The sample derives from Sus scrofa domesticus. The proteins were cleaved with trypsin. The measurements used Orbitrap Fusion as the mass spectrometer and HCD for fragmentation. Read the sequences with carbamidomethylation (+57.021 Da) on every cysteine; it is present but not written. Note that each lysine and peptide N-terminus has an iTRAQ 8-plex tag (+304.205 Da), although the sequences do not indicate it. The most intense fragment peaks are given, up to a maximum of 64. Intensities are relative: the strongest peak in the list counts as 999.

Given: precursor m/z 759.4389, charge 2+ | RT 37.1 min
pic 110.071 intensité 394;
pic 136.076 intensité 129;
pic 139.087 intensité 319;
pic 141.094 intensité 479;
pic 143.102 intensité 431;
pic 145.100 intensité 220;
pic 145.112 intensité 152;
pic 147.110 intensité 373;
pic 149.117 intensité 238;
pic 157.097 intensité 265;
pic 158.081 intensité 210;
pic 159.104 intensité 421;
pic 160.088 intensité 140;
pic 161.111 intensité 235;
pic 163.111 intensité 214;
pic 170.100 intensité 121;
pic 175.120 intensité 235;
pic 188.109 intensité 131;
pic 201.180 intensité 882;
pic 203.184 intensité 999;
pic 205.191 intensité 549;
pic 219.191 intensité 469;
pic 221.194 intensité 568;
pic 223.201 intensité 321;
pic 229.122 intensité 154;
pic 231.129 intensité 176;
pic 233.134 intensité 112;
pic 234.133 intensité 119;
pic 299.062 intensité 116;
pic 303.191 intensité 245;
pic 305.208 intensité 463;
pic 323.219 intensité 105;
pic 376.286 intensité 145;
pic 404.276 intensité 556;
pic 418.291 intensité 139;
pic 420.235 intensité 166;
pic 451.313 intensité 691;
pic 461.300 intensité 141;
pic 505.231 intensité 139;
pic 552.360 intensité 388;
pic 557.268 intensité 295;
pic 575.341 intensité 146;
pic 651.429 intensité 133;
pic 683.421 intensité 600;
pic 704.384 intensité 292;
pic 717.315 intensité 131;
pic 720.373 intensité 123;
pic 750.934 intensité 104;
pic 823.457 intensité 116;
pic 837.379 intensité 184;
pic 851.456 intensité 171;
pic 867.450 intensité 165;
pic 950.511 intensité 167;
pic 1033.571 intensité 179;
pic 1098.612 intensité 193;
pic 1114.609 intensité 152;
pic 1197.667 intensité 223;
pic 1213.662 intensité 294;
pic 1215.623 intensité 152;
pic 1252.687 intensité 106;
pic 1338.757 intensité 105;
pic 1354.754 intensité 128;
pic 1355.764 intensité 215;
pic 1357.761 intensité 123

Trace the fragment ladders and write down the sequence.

Precursor at m/z 759.4389 and 2+, hence neutral mass 1516.863 Da.

y series read C-terminus first; origin at water plus a proton (19.018):
y1 451.313: +432.295 = K(+304.21)
y2 552.360: +101.047 = T
y3 651.429: +99.069 = V
y? 1114.609: +463.180 = a stretch of undetermined residues
Spacing between the final y ion and MH+: 403.26 = V with the terminal +304.21

b series | from N-terminus | start H+ (1.007):
b1 404.276: +403.269 = V with the terminal +304.21
b2 461.300: +57.024 = G
b3 575.341: +114.041 = N
b4 704.384: +129.043 = E
b5 867.450: +163.066 = Y
MH+ minus water minus the last b ion: 632.41 = a stretch of undetermined residues

Sequence matched: VGNEYVTK (theoretical mass 1516.871 Da).

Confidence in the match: 99%
Matched peaks: {"136.076": "Y immonium", "305.208": "tag ion", "376.286": "a1", "404.276": "b1", "451.313": "y1", "461.300": "b2", "552.360": "y2", "575.341": "b3", "651.429": "y3", "704.384": "b4", "750.934": "parent-NH3(2+)", "867.450": "b5", "1114.609": "y7"}